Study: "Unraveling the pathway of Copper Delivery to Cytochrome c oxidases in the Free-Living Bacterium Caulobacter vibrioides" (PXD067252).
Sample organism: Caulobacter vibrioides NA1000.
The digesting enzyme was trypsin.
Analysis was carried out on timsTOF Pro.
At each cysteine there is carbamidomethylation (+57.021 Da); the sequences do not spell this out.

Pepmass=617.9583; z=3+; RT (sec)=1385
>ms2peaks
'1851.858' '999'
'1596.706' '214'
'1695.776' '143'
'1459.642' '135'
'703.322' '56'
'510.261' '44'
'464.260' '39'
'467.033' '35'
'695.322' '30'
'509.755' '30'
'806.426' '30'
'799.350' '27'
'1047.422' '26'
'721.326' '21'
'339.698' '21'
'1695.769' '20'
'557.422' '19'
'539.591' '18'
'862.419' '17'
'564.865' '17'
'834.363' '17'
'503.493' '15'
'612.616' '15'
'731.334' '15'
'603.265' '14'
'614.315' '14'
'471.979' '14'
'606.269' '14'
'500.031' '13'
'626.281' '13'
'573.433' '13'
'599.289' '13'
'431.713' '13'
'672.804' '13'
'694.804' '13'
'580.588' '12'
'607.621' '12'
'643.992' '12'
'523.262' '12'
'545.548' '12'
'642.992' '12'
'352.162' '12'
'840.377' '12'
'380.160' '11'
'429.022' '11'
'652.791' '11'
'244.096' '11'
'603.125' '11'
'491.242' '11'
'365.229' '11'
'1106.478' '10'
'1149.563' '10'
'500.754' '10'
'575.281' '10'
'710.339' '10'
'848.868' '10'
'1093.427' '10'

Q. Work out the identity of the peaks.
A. y6++ 352.162, b5+ 464.260, y4+ 491.242, b10-H2O++ 500.754, b10++ 509.755, b11++ 575.281, y5+ 606.269, b13-NH3++ 672.804, y12++ 694.804, y6+ 703.322, y13-H2O++ 721.326, b8+ 806.426, y7+ 834.363, b11+ 1149.563, y13+ 1459.642, y14+ 1596.706, y15+ 1695.769, precursor+ 1851.858

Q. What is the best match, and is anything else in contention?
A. GVVHAGREPDMPDNMAR - confident